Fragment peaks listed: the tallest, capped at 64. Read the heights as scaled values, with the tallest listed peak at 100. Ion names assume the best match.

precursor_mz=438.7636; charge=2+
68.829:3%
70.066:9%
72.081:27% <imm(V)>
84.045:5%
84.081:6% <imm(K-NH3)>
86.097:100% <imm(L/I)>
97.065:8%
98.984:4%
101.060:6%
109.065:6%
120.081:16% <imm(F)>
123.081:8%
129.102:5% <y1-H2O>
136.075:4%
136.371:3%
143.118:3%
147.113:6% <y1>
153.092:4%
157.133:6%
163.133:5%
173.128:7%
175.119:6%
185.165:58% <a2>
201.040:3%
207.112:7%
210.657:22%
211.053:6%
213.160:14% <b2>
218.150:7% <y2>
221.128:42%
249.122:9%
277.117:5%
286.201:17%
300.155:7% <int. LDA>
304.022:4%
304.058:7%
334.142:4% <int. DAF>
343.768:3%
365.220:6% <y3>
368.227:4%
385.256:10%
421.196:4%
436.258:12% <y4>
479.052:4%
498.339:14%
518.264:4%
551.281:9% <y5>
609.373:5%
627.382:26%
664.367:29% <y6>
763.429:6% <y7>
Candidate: LVLDAFAK
ID confidence: secure
Backbone bonds with an ion: 7 of 7 | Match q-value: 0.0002 | Organism: Toxoplasma gondii

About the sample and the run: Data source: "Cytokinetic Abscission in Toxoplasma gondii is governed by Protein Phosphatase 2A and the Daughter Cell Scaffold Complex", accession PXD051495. The sample under study is from Toxoplasma gondii. Protease for the digest: trypsin. Acquired on Q Exactive HF.